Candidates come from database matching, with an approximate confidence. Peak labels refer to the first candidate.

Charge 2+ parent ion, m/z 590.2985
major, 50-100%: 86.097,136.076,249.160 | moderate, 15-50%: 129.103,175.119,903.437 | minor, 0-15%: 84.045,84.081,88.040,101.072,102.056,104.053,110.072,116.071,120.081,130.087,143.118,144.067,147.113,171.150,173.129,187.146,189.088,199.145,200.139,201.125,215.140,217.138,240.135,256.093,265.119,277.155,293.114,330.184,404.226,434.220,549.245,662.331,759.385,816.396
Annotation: {"y1 +R": 175.119, "y3 +C[Carbamidomethyl]V": 434.220, "y4 +D": 549.245, "y5 +L": 662.331, "y6 +P": 759.385, "y7 +G": 816.396, "y8 +S": 903.437, "b2 +LY": 277.155, "a2": 249.160, "Imm-L/I": 86.097, "Imm-D": 88.040, "Imm-Y": 136.076}
Proposed sequence: LYSGPLDC[Carbamidomethyl]VR (90%)
Modifications: carbamidomethylation on C8
Formula: C51H82N14O16S
Matched intensity: 63%
Cleavages seen: 7 of 9
Neutral mass: 1178.582 Da
Order taken from the database: L1-Y2, C8-V9

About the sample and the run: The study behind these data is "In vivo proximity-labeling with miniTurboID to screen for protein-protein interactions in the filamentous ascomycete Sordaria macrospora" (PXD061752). This sample is of Sordaria macrospora origin. Proximity labeling (BioID) with a smaller miniTurboID biotin ligase was tested in the filamentous fungus Sordaria macrospora, using the STRIPAK interactor SCI1 as bait. Strains expressing SCI1-TurboID, SCI1-miniTurboID (complementing a sci1 deletion) or free TurboID (control) were grown in three biological replicates, and biotinylated proteins were enriched and identified by label-free LC-MS. Mycelium grown 3 days in BMM, biotin pulse; lysis, Strep-Tactin affinity capture of biotinylated proteins, SDS-PAGE, in-gel trypsin digestion, C18 StageTips; nanoLC C18 on Q Exactive HF, data-dependent top10 HCD; MaxQuant LFQ. Proteolytic enzyme: trypsin. Instrument = Q Exactive HF. Peaks come from MaxQuant's processed lists, in which most multiply charged fragments are given as 1+.